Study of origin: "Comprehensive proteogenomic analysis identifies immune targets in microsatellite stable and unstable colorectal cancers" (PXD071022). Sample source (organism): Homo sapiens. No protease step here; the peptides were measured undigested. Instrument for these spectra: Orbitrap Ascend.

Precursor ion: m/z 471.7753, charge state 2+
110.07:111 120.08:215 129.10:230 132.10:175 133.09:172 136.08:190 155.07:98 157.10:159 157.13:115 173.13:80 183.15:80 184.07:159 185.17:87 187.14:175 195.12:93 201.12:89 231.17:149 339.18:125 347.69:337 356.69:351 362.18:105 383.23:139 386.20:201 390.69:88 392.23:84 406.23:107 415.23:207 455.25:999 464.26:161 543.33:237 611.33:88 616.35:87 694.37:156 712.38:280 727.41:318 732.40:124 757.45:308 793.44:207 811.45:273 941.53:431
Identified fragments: 110.07: immonium H, 120.08: immonium F, 132.10: y1, 231.17: y2, 347.69: b6-H2O^2, 356.69: b6^2, 406.23: b7^2, 464.26: b4, 611.33: b5, 616.35: y5, 694.37: b6-H2O, 712.38: b6, 793.44: b7-H2O, 811.45: b7
Rank 1: KPTHFTVL (99%)
Mods: none
Molecular formula: C45H71N11O11
Calculated monoisotopic mass: 941.5335 Da
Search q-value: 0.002
Residues the ladder does not order: K1-T3